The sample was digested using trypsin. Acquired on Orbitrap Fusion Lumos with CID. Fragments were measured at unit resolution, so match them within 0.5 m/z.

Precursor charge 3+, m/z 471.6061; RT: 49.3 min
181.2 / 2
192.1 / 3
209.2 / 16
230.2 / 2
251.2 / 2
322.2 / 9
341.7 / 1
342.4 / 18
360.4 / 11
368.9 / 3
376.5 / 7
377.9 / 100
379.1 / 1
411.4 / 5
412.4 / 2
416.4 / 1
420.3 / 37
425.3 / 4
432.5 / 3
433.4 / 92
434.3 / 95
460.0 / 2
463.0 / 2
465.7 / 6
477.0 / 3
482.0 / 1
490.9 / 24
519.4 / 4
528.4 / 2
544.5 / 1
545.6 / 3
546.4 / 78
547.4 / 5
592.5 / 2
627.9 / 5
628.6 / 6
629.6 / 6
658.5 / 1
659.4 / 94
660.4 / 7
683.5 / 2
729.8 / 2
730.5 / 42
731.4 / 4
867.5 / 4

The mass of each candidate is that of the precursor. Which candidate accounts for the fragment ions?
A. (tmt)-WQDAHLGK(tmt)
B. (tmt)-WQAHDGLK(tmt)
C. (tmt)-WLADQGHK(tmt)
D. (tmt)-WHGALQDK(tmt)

Answer A: (tmt)-WQDAHLGK(tmt). b and y ion matches: 14 for A, 8 for B, 3 for C and 4 for D.

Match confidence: 99%
Matched peaks: 376.5: y1, 433.4: y2, 546.4: y3, 683.5: y4, 342.4: y4++, 377.9: y5++, 659.4: b3, 730.5: b4, 867.5: b5, 434.3: b5++, 519.4: b7++, 425.3: b5-H2O++, 547.4: y3 M+1, 660.4: b3 M+1, 731.4: b4 M+1